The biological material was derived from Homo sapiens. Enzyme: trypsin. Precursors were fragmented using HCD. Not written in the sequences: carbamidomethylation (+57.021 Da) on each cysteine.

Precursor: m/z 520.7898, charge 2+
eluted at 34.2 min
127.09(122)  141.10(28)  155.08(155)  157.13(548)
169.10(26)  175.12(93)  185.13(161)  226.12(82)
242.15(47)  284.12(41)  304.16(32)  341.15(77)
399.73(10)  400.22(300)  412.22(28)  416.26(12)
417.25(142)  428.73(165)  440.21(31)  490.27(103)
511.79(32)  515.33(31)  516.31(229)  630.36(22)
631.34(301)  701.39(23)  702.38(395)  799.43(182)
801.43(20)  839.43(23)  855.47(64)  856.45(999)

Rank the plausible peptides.
AIGPADVIQ[Deamidated]R [99%]

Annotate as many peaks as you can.
127.09 is internal GP-CO | 141.10 is internal PA-CO | 155.08 is internal GP | 157.13 is a2 | 169.10 is internal PA | 175.12 is y1 | 185.13 is b2 | 226.12 is internal GPA | 242.15 is b3 | 284.12 is internal PAD | 304.16 is y2 | 341.15 is internal GPAD | 400.22 is y7 2+ | 417.25 is y3 | 428.73 is y8 2+ | 511.79 is precursor-H2O 2+ | 516.31 is y4 | 631.34 is y5 | 702.38 is y6 | 799.43 is y7 | 839.43 is y8-NH3 | 856.45 is y8

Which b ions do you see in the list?
b2 and b3.

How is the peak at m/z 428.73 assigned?
The m/z 428.73 peak is y8 2+, meaning the last 8 residues (GPADVIQR), charge 2+.

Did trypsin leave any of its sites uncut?
None.